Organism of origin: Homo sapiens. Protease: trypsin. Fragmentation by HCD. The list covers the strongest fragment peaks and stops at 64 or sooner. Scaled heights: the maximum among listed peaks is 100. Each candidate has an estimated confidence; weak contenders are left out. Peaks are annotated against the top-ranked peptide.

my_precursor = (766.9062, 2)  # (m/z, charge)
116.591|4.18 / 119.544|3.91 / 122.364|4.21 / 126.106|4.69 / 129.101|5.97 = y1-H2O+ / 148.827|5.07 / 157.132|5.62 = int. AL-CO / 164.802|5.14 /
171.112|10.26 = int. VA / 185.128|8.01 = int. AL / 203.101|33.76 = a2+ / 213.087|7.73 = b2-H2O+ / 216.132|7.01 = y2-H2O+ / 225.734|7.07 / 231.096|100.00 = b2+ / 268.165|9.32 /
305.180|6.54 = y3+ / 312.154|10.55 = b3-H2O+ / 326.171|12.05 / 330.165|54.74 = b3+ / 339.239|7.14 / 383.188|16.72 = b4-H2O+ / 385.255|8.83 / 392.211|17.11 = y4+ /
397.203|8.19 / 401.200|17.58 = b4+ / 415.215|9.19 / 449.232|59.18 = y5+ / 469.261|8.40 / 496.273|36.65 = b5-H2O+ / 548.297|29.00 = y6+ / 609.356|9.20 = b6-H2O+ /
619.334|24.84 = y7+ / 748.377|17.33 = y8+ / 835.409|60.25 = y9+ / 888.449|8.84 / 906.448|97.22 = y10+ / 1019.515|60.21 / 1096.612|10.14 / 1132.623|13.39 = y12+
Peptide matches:
1. TEVALLASEAVGSASK - 0.99
Theoretical neutral mass: 1531.8094 Da; Intensity explained: 79%; Cleavages seen: 11 of 15; Taxon: Homo sapiens; Measured neutral mass: 1531.798 Da; Stretches of unproven order: T1-E2, A14-K16